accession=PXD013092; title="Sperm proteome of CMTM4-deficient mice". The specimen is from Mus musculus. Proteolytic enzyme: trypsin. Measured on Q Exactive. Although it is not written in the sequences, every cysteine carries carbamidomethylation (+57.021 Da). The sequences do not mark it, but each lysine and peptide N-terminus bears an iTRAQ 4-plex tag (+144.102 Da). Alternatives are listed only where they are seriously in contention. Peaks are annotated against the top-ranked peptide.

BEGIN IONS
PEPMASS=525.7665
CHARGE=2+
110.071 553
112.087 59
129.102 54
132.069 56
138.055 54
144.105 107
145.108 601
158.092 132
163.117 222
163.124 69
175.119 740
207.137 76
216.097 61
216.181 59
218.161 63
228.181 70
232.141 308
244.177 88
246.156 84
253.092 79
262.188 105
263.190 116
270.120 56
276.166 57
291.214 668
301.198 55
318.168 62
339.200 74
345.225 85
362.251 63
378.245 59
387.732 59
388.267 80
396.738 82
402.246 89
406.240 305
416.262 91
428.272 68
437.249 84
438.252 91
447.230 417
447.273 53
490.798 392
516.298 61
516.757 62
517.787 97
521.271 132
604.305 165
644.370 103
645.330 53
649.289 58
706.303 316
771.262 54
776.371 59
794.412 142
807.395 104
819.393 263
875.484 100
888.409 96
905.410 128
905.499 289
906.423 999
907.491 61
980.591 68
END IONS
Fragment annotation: y1 +R at 175.119, y4 +SQG at 447.230, y6 +SD at 649.289, b1 +S at 232.141, b2 +I at 345.225, b3 +G at 402.246, b5 +SD at 604.305, b7 +SQ at 819.393, y1-NH3 at 158.092, prec-H2O^2+ at 516.757, imm(R-NH3) at 112.087, cleaved tag at 145.108
Assignment: SIGSDSQGR
Confidence: 0.99
Mods: only the fixed ones
Molecular formula: C38[13C]3H71N14[15N]O17
Monoisotopic mass: 1049.5223 Da
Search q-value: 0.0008
Source protein: Pericentriolar material 1 protein (Pcm1, Q9R0L6)
Taxon: Mus musculus
Observed mass: 1049.518 Da
Residues whose order the peaks leave open: S4-D5, S6-Q7